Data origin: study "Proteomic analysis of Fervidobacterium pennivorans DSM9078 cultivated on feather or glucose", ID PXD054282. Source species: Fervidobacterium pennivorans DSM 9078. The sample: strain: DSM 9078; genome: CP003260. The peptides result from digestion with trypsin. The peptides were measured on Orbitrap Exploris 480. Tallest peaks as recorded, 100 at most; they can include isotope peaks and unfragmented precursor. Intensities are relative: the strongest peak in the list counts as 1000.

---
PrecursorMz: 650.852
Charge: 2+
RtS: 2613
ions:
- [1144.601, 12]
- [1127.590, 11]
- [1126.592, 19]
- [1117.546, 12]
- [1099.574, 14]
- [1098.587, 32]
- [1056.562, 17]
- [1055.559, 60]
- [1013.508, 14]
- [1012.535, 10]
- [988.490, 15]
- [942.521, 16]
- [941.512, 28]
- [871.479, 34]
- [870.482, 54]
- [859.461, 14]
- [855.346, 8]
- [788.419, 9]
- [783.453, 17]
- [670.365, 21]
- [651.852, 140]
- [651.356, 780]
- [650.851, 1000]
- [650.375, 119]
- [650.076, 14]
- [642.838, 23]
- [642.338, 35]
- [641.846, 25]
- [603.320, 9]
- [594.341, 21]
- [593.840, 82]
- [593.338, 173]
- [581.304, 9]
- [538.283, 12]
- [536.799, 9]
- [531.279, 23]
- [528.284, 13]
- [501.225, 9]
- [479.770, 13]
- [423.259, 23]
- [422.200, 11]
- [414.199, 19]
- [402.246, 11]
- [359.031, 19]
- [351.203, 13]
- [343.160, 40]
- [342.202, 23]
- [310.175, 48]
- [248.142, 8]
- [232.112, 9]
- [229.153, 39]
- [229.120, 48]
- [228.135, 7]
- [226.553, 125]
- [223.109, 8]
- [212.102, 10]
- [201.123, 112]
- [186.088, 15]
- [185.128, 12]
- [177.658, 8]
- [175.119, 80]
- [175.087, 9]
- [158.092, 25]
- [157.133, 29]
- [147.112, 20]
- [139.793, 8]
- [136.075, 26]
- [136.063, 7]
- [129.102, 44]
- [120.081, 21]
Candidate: DINASIRENLR
Conf.: 0.99
Modified residues: none; Calculated mass: 1299.6895 Da; Matched intensity: 80%; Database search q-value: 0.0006; Source protein: Fructose-1,6-bisphosphatase (Ferpe_1596, H9UDR2); Protein positions: 136-146; Organism: Fervidobacterium pennivorans; Precursor neutral mass: 1299.689 Da
Fragment assignments: 158.092 [y1-NH3]; 175.119 [y1]; 186.088 [internal NA]; 201.123 [a2]; 228.135 [internal IN]; 229.120 [b2]; 343.160 [b3]; 402.246 [y3]; 414.199 [b4]; 479.770 [y8++]; 501.225 [b5]; 528.284 [y9-NH3++]; 531.279 [y4]; 536.799 [y9++]; 593.338 [y10++]; 593.840 [y10++ M+1]; 594.341 [y10++ M+2]; 641.846 [precursor-H2O++]; 642.338 [precursor-NH3++]; 642.838 [precursor-NH3++ M+1]; 650.851 [precursor++]; 651.356 [precursor++ M+1]; 651.852 [precursor++ M+2]; 670.365 [y5-NH3]; 783.453 [y6-NH3]; 870.482 [y7-NH3]; 871.479 [y7-NH3 M+1]; 941.512 [y8-NH3]; 942.521 [y8-NH3 M+1]; 1013.508 [b9]; 1055.559 [y9-NH3]; 1056.562 [y9-NH3 M+1]; 1098.587 [a10]; 1126.592 [b10]; 1127.590 [b10 M+1]